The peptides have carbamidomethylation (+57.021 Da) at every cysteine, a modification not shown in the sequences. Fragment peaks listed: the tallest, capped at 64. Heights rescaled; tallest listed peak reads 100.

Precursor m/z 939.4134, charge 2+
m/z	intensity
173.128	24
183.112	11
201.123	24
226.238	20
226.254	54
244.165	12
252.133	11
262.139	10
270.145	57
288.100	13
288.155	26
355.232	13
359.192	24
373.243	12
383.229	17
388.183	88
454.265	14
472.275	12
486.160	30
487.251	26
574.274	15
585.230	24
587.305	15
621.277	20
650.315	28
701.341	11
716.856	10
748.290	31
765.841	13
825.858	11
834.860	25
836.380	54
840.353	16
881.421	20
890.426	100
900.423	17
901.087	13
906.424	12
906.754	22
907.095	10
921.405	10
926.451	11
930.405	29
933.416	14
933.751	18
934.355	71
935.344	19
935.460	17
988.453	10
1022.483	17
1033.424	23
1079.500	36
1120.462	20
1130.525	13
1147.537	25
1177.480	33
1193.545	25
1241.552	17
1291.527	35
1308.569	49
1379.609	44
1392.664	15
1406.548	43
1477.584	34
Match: LSSLADNGSVGEYVGS[+79.9663]DK - almost certain, 99%
Formula: C75H121N20O34P
Theoretical neutral mass: 1876.8092 Da
Precursor mass error: +1.6 ppm
Share of listed intensity explained: 72%
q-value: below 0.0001
Stretches of unproven order: L1-S2, G11-E12, G15-S16, D17-K18
Fragment annotation: a(2) (173.128); b(2)-H2O (183.112); b(2) (201.123); y(2) (262.139); b(3)-H2O (270.145); b(3) (288.155); int. SSLA (359.192); b(4)-H2O (383.229); y(4)-H3PO4 (388.183); b(5)-H2O (454.265); b(5) (472.275); y(4) (486.160); y(5)-H3PO4 (487.251); y(5) (585.230); b(6) (587.305); y(6)-H3PO4 (650.315); b(7) (701.341); y(6) (748.290); y(8)-H3PO4 (836.380); p-H3PO4++ (890.426); b(10)-H2O (926.451); p-H2O++ (930.405); y(8) (934.355); y(9)-H3PO4 (935.460); y(10)-H3PO4 (1022.483); y(9) (1033.424); y(11)-H3PO4 (1079.500); y(10) (1120.462); b(12) (1130.525); y(11) (1177.480); y(12)-H3PO4 (1193.545); y(12) (1291.527); y(13)-H3PO4 (1308.569); y(14)-H3PO4 (1379.609); b(14) (1392.664); y(13) (1406.548); y(14) (1477.584)

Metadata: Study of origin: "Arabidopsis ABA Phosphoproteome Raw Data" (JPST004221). Biological source: Arabidopsis thaliana. Sample details: strain: Col-0; genotype: wild type; material: root; treatment: abscisic acid (ABA); dose: 50 µM; time: 0 min; extract: phosphopeptide enrichment (HAMMOC). Enzyme: trypsin. Peptides were fragmented with HCD and the spectra were recorded on Q Exactive.